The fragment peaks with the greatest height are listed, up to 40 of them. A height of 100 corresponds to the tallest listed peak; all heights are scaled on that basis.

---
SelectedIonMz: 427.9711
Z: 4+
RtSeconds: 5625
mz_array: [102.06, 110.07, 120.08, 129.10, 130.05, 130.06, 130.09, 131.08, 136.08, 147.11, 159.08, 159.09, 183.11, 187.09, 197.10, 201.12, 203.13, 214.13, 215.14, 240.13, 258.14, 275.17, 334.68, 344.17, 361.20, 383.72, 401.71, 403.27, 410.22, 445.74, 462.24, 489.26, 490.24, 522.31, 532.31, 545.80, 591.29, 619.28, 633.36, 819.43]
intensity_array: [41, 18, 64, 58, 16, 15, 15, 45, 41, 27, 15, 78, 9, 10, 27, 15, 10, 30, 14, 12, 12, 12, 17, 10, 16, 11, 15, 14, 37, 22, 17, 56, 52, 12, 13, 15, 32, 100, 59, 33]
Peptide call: GRFEELSAWTEKQK
Est. probability: 0.99
Modified residues: none | Formula: C76H117N21O24 | Monoisotopic mass: 1707.8580 Da | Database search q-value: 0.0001 | Protein match: Optineurin (OPTN, Q96CV9) | Species: Homo sapiens | Neutral mass: 1707.855 Da | Residues whose order the peaks leave open: G1-R2
Matched peaks: 102.06: imm E, 120.08: imm F, 129.10: y1-H2O+, 130.09: y1-NH3+, 131.08: internal SA-CO, 147.11: y1+, 159.08: internal SA, 159.09: imm W, 183.11: internal LS-H2O, 197.10: b2-NH3+, 201.12: internal LS, 214.13: b2+, 258.14: y2-NH3+, 275.17: y2+, 344.17: b3-NH3+, 361.20: b3+, 401.71: y6-NH3++, 403.27: y3+, 410.22: y6++, 445.74: y7++, 462.24: a4+, 489.26: y8++, 490.24: b4+, 532.31: y4+, 545.80: y9++, 591.29: a5+, 619.28: b5+, 633.36: y5+, 819.43: y6+

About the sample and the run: Sample from Homo sapiens. Sample details: material: brain; extract: sarkosyl-insoluble fraction; method: label-free LC-MS/MS, Q Exactive Plus. The digestion used trypsin. Fragmentation = HCD.